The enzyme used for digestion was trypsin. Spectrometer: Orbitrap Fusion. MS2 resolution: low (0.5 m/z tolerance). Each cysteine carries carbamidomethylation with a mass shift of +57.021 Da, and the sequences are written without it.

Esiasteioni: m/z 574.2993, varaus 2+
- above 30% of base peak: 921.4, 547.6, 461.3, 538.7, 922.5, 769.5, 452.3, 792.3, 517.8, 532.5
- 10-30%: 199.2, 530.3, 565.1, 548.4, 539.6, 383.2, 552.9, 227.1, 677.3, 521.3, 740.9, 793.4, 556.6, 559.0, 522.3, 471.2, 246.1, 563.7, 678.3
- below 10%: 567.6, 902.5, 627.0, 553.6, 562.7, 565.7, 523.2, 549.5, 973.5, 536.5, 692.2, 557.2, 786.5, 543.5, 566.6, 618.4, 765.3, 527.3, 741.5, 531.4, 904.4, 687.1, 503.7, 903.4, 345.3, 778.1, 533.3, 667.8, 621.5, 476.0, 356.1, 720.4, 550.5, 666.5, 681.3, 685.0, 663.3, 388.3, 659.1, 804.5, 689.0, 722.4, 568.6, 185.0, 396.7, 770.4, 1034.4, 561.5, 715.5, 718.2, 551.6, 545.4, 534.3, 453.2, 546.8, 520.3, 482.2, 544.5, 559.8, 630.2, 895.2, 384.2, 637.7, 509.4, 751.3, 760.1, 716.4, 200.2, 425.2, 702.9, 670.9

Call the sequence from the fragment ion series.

For the precursor at m/z 574.2993 in charge state 2+, the neutral mass is 1146.584 Da.

Beginning at water plus a proton (19.018), read the y ions from the C-terminus:
y2 246.1: +227.1 = maybe A + R, or K/Q + V, or L/I + N; order not shown
y3 383.2: +137.1 = H
y4 530.3: +147.1 = F
y5 677.3: +147.0 = F
y6 792.3: +115.0 = D
y7 921.4: +129.1 = E
y8 1034.4: +113.0 = L/I
Delta mass, final y ion to intact peptide (MH+): 113.2 = L/I

b series, read from the N-terminus, starting from a proton (1.007):
b2 227.1: +226.1 = maybe E + P, or L/I + L/I; order not shown
b3 356.1: +129.0 = E
b4 471.2: +115.1 = D
b5 618.4: +147.2 = F
b6 765.3: +146.9 = F
b7 902.5: +137.2 = H
b8 973.5: +71.0 = A
Spacing between the final b ion and MH+ minus water: 156.1 = R

Peptide match LIEDFFHAR; calc. mass 1146.582 Da. Note that the steps do not separate L from I.

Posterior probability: 0.99
Peaks accounted for: a(2) (199.2); b(2) (227.1); y(2) (246.1); b(3) (356.1); y(3) (383.2); y(3) M+1 (384.2); y(7)²⁺ (461.3); b(4) (471.2); y(8)²⁺ (517.8); y(4) (530.3); y(4) M+1 (531.4); prec-H2O²⁺ (565.1); b(5) (618.4); y(5) (677.3); y(5) M+1 (678.3); b(6) (765.3); y(6) (792.3); y(6) M+1 (793.4); b(7) (902.5); y(7) (921.4); y(7) M+1 (922.5); b(8) (973.5); y(8) (1034.4)